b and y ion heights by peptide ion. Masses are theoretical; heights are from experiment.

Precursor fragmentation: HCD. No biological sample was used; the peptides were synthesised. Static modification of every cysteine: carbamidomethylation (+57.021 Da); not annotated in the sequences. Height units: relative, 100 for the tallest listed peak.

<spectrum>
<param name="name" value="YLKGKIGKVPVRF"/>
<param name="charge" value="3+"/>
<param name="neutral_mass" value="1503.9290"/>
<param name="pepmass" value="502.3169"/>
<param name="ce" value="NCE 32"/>
<MZ>166.0863 259.6579 277.1547 309.1921 322.1874 373.2396 401.7503 405.2496 421.2558 444.7869 458.2924 462.2711 494.3211 518.3085 522.3398 550.8506 590.3661 614.8981 617.3770 671.4401 703.4501 745.4719 760.4716 802.4934 888.5665 915.5775 987.6349 1100.6938</MZ>
<i>4 16 9 2 2 1 2 1 4 9 4 1 17 100 3 28 2 95 22 21 2 4 1 18 1 7 1 3</i>
<ion>"y1" "y4^2" "b2" "y5^2" "y2" "y6^2" "y7^2" "b3" "y3" "b8^2" "y8^2" "b4" "b9^2" "y4" "y9^2" "y10^2" "b5" "y11^2" "y5" "y12^2" "b6" "y6" "b7" "y7" "b8" "y8" "b9" "y10"</ion>
</spectrum>

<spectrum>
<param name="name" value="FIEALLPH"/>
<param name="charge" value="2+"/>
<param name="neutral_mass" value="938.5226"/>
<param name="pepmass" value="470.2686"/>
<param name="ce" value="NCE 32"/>
<MZ>156.0768 253.1295 261.1598 366.2136 390.2024 461.2395 479.2976 550.3348 679.3774 792.4614</MZ>
<i>18 100 13 8 3 1 3 7 15 1</i>
<ion>"y1" "y2" "b2" "y3" "b3" "b4" "y4" "y5" "y6" "y7"</ion>
</spectrum>

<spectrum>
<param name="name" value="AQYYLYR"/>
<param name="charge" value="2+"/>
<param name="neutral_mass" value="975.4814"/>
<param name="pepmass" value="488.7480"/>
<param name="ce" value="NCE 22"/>
<MZ>175.1190 200.1030 338.1823 363.1663 389.2001 451.2664 453.2294 614.3297 777.3930</MZ>
<i>2 44 5 7 2 8 4 25 100</i>
<ion>"y1" "b2" "y2" "b3" "y5^2" "y3" "y6^2" "y4" "y5"</ion>
</spectrum>

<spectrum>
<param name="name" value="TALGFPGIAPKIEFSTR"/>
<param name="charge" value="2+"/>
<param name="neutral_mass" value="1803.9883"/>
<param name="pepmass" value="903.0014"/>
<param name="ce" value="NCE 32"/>
<MZ>173.0921 175.1190 286.1761 343.1976 363.1987 489.2744 490.2660 510.2671 524.7929 581.3350 609.8457 639.3097 644.3402 658.3721 731.9062 752.3937 757.4243 760.4170 816.9590 828.4614 880.4887 977.5414 1048.5786 1161.6626 1218.6841 1315.7368 1462.8053 1519.8268</MZ>
<i>13 8 5 18 2 5 5 8 5 1 3 5 3 65 10 5 2 5 5 2 4 47 32 5 12 100 2 7</i>
<ion>"b2" "y1" "b3" "b4" "y3" "y8^2" "b5" "y4" "y9^2" "y10^2" "y11^2" "y5" "b7" "y12^2" "y13^2" "y6" "b8" "y14^2" "y15^2" "b9" "y7" "y8" "y9" "y10" "y11" "y12" "y13" "y14"</ion>
</spectrum>

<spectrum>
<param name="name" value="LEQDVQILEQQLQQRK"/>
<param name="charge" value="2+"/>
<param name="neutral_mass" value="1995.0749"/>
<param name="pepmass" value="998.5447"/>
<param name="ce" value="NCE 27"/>
<MZ>303.2139 431.2725 486.2195 559.3311 585.2878 672.4152 713.3464 755.9387 800.4737 813.4521 826.4305 877.4814 928.5323 1057.5748 1170.6589 1283.7430 1411.8016</MZ>
<i>12 12 38 25 38 25 38 50 25 25 38 50 38 62 100 50 50</i>
<ion>"y2" "y3" "b4" "y4" "b5" "y5" "b6" "y12^2" "y6" "y13^2" "b7" "y14^2" "y7" "y8" "y9" "y10" "y11"</ion>
</spectrum>